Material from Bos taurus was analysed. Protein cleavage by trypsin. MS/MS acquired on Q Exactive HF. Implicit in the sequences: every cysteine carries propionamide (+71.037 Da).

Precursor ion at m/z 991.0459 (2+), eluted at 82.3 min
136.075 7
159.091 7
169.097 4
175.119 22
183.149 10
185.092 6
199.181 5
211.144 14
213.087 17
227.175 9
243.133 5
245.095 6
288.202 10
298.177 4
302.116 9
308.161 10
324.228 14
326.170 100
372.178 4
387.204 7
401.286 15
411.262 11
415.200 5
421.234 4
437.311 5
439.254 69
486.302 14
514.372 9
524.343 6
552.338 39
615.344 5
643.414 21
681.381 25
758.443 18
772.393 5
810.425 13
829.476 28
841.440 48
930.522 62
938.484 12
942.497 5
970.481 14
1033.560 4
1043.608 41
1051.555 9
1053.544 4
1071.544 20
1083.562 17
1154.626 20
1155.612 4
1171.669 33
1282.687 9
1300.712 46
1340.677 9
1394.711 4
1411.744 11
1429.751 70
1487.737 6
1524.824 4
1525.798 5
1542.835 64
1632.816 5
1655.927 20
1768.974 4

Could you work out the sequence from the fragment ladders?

The precursor m/z of 991.0459 at charge 2+ translates to a neutral mass of 1980.077 Da.

y-ion series, C-terminus onward, starting at 19.018 (water plus a proton):
y1 175.119: +156.101 = R
y2 288.202: +113.083 = L/I
y3 401.286: +113.084 = L/I
y4 514.372: +113.086 = L/I
y5 643.414: +129.042 = E
y6 758.443: +115.029 = D
y7 829.476: +71.033 = A
y8 930.522: +101.046 = T
y9 1043.608: +113.086 = L/I
y10 1171.669: +128.061 = Q
y11 1300.712: +129.043 = E
y12 1429.751: +129.039 = E
y13 1542.835: +113.084 = L/I
y14 1655.927: +113.092 = L/I
The last y ion falls 325.16 short of MH+, which corresponds to unidentified residues

b ions read from the N-terminal end; the starting point is a proton (1.007):
b2 213.087: +212.080 = tentatively D + P, order unknown
b3 326.170: +113.083 = L/I
b4 439.254: +113.084 = L/I
b5 552.338: +113.084 = L/I
b6 681.381: +129.043 = E
b7 810.425: +129.044 = E
b8 938.484: +128.059 = Q
b9 1051.555: +113.071 = L/I

Combined: <gap 212.080>LLLEEQLTADELLLR. These steps give only the mass of each gap. Mass does not tell L from I, so L stands for either.

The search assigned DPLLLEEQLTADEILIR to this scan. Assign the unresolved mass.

DP accounts for the 212.080 gap (calc. 212.080).
Peptide mass: 1980.078 Da (calculated).

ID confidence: 0.99
Identified fragments:
m/z 326.17: b3
m/z 1429.75: y12
m/z 439.25: b4
m/z 1542.84: y13
m/z 930.52: y8
m/z 1300.71: y11
m/z 1043.61: y9
m/z 552.34: b5
m/z 1171.67: y10
m/z 829.48: y7
m/z 681.38: b6
m/z 175.12: y1
m/z 643.41: y5
m/z 1655.93: y14
m/z 758.44: y6
m/z 213.09: b2
m/z 401.29: y3
m/z 324.23: int. PLL
m/z 211.14: int. PL
m/z 810.43: b7
m/z 938.48: b8
m/z 1411.74: y12-H2O
m/z 411.26: a4
m/z 288.20: y2
m/z 308.16: b3-H2O
m/z 183.15: int. PL-CO
m/z 1282.69: y11-H2O
m/z 514.37: y4
m/z 227.18: int. LL
m/z 1051.56: b9
m/z 185.09: a2
m/z 524.34: a5
m/z 199.18: int. LL-CO
m/z 437.31: int. PLLL
m/z 243.13: int. LE
m/z 1525.80: y13-NH3
m/z 298.18: a3
m/z 1524.82: y13-H2O
m/z 372.18: int. LEE
m/z 1033.56: b9-H2O